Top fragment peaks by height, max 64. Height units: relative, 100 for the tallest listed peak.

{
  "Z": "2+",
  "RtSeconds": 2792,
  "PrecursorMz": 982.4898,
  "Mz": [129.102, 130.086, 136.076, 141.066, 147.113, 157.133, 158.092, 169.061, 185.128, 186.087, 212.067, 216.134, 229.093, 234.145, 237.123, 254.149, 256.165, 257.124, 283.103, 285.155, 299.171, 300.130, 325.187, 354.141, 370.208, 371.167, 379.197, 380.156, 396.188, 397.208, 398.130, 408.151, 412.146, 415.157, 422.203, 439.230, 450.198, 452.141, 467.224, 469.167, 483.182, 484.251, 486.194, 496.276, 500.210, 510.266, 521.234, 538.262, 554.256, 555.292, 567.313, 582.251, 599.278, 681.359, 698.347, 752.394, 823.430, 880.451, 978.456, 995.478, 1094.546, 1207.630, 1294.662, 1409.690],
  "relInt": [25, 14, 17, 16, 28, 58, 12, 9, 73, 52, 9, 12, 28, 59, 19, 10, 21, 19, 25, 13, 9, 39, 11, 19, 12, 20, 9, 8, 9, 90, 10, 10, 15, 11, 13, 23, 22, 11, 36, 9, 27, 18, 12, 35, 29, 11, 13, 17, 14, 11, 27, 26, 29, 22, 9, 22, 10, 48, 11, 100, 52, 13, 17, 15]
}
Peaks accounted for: [(147.113, "y(1) +K"), (234.145, "y(2) +S"), (397.208, "y(3) +Y"), (496.276, "y(4) +V"), (567.313, "y(5) +A"), (681.359, "y(6) +N"), (752.394, "y(7) +A"), (823.430, "y(8) +A"), (880.451, "y(9) +G"), (995.478, "y(10) +N(+0.98)"), (1094.546, "y(11) +V"), (1207.630, "y(12) +L"), (1294.662, "y(13) +S"), (1409.690, "y(14) +D"), (185.128, "b(2) +AL"), (256.165, "b(3) +A"), (370.208, "b(4) +N"), (484.251, "b(5) +N"), (555.292, "b(6) +A"), (129.102, "y(1)-H2O"), (130.086, "y(1)-NH3"), (216.134, "y(2)-H2O"), (379.197, "y(3)-H2O"), (978.456, "y(10)-NH3"), (467.224, "b(5)-NH3"), (538.262, "b(6)-NH3"), (157.133, "a(2)"), (158.092, "int. AN-CO"), (186.087, "int. AN"), (229.093, "int. NN"), (257.124, "int. AAN"), (285.155, "int. NAV"), (299.171, "int. LAN"), (300.130, "int. ANN"), (371.167, "int. ANNA"), (415.157, "int. NNAD"), (136.076, "imm(Y)")]
Top hit: ALANNADSLVN(+0.98)GAANAVYSK
Match probability: 99%
Modifications: deamidation on N11
Elemental formula: C83H134N24O31
Monoisotopic mass: 1962.9647 Da
Precursor error: +0.2 ppm
Matched intensity: 72%
Precursor neutral mass: 1962.965 Da

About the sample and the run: The analysed material came from Synechococcus elongatus PCC 7942 = FACHB-805. Sample conditions: strain: PCC 7942; material: isolated thylakoid membranes; genotype: wild type; medium: BG11; treatment: growth light (40 µmol photons m-2 s-1); time: 14 days. Protein cleavage by trypsin. Note that the instrument was Q Exactive.